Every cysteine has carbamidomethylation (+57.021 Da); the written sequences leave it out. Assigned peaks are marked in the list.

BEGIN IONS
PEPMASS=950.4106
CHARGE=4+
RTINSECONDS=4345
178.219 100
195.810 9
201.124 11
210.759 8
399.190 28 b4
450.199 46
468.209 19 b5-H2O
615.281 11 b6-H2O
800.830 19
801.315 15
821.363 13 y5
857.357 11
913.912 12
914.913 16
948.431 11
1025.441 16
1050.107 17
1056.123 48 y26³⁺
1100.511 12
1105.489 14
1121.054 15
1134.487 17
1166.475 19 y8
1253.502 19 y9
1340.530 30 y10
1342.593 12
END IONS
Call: (pyro)-QSVTSFPDADAFHHQVHDDDLLSSSEEECK(gg)DR, 0.60
Precursor neutral mass: 3797.613 Da

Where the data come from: The sample analysed here came from Homo sapiens. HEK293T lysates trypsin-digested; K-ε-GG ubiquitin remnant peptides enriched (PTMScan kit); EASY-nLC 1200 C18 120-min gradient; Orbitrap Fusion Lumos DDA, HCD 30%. Sample details: strain: HEK293T; material: cells; genotype: mysterin ATPase mutant (K2426A/K2775A) overexpression; extract: K-ε-GG ubiquitin remnant peptide enrichment. Proteins were cut into peptides with trypsin. Instrument: Orbitrap Fusion Lumos (fragmentation by HCD).